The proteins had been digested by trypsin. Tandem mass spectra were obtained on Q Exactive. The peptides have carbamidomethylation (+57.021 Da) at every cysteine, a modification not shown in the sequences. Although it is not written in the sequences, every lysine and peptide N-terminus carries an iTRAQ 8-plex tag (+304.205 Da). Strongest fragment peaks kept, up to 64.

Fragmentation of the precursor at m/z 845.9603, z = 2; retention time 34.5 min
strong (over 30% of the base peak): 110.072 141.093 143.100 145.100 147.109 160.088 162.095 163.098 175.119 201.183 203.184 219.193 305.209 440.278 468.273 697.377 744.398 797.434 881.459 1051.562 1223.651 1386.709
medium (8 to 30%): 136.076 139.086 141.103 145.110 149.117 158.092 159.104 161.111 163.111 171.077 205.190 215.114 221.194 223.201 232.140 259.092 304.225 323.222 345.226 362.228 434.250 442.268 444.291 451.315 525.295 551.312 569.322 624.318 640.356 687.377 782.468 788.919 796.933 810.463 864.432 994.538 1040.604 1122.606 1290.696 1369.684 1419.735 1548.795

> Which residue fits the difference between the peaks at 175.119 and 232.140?
Observed 57.021, residue mass 57.021, matched to glycine (G).

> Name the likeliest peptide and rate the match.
{"YTAGIHGNEVLGR": "99%"}

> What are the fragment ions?
110.072 = imm. H; 136.076 = imm. Y; 158.092 = y1-NH3; 175.119 = y1; 215.114 = y2-NH3; 232.140 = y2; 345.226 = y3; 440.278 = a1; 444.291 = y4; 468.273 = b1; 551.312 = b2-H2O; 569.322 = b2; 624.318 = b9++; 640.356 = b3; 687.377 = y6; 697.377 = b4; 744.398 = y7; 782.468 = a5; 810.463 = b5; 864.432 = y8-NH3; 881.459 = y8; 994.538 = y9; 1051.562 = y10; 1122.606 = y11; 1223.651 = y12